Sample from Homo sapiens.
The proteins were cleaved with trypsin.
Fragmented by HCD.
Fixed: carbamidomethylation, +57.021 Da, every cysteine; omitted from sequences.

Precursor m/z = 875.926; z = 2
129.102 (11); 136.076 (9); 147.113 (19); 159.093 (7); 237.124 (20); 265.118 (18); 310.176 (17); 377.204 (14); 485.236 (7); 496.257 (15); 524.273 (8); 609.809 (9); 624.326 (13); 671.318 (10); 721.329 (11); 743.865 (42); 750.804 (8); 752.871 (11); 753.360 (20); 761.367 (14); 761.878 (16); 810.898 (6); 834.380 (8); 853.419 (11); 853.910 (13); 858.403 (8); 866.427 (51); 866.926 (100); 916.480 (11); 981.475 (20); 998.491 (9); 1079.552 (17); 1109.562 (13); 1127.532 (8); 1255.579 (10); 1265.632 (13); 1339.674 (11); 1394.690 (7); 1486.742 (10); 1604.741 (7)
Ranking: {"TYFTEKEVQ[Deamidated]QWYK": "90%"}
Modifications: deamidation on Q9; Share of listed intensity explained: 62%; Bond coverage: 9 of 12; Protein match: Neuronal calcium sensor 1 (NCS1, P62166); Species: Homo sapiens; Stretches of unproven order: T1-Y2, T4-E5, E7-V8
Fragment assignments: {"y1-H2O": 129.102, "Y immonium": 136.076, "y1": 147.113, "W immonium": 159.093, "a2": 237.124, "b2": 265.118, "y2": 310.176, "y3": 496.257, "y4": 624.326, "b11^2+": 721.329, "y11^2+": 743.865, "y5": 753.360, "precursor-H2O^2+": 866.926, "y7": 981.475, "b8": 998.491, "y8": 1109.562, "b9": 1127.532, "b10": 1255.579, "y10": 1339.674, "y11": 1486.742, "b12": 1604.741}